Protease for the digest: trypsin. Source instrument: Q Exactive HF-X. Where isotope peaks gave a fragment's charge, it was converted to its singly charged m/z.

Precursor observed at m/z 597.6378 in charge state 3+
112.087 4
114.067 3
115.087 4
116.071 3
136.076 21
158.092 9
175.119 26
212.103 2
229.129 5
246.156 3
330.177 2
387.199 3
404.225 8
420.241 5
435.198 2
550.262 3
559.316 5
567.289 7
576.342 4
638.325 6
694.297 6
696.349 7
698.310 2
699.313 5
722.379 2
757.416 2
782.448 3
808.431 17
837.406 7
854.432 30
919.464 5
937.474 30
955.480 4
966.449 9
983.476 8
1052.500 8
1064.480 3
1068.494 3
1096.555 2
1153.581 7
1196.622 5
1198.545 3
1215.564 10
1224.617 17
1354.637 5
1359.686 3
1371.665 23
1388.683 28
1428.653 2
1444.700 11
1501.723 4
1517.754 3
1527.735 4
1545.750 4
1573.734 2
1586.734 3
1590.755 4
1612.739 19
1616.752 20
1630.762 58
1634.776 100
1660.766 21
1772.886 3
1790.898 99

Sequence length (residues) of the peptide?
13 residues in total.

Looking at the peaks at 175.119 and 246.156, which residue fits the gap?
The residue mass of alanine (A) is 71.037, which matches the gap of 71.037.

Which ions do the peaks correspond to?
y1 = 175.12 | y2 = 246.16 | y4 = 404.23 | y5 = 567.29 | y6 = 638.33 | y8 = 808.43 | y9 = 937.47 | y10 = 1052.50 | y11 = 1215.56 | y12 = 1371.67 | b1 = 420.24 | b2 = 576.34 | b4 = 854.43 | b5 = 983.48 | b6 = 1096.56 | b7 = 1153.58 | b8 = 1224.62 | b10 = 1444.70 | b11 = 1545.75 | y1-NH3 = 158.09 | y2-NH3 = 229.13 | y3-NH3 = 330.18 | y4-NH3 = 387.20 | y5-NH3 = 550.26 | y9-H2O = 919.46 | y11-NH3 = 1198.55 | y12-NH3 = 1354.64 | b2-NH3 = 559.32 | b3-NH3 = 722.38 | b4-NH3 = 837.41 | b5-NH3 = 966.45 | b11-H2O = 1527.74 | a5 = 955.48 | a8 = 1196.62 | a11 = 1517.75 | prec = 1790.90 | internal-RYD = 435.20 | imm. R-NH3 = 112.09 | imm. Y = 136.08

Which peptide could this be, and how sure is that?
[TMTpro]-DRYDELGAYGTAR (confidence 0.99)

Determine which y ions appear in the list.
y1, y2, y4, y5, y6, y8, y9, y10, y11 and y12.

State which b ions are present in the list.
b1, b2, b4, b5, b6, b7, b8, b10 and b11.